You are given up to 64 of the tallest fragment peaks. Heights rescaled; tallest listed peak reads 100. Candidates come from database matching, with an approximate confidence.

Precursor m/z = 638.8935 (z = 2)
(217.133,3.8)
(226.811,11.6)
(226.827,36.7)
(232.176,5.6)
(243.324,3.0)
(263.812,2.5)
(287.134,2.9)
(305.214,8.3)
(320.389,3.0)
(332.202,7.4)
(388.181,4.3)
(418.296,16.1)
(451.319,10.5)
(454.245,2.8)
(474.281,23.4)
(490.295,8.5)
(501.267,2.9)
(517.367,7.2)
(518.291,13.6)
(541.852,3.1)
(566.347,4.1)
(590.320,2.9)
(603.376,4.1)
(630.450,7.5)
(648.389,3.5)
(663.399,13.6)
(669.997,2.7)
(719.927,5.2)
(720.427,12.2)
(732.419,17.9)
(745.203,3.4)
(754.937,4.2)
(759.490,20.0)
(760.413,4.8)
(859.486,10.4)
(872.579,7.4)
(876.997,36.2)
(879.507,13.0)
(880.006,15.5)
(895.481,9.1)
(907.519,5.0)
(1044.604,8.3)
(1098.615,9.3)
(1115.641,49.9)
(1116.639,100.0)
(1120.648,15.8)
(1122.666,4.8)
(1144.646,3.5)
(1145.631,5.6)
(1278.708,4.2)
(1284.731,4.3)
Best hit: (+304.21)-IVLEITER - 80%; or (+304.21)-LVLELTER - 15%
Leucine and isoleucine cannot be told apart here.
Assignments, taking the likeliest candidate:
287.134	y2-NH3
305.214	whole tag
388.181	y3-NH3
418.296	b1
501.267	y4-NH3
517.367	b2
518.291	y4
630.450	b3
759.490	b4
760.413	y6
859.486	y7
872.579	b5

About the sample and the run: The proteins underwent trypsin digestion. Instrument | Orbitrap Fusion Lumos.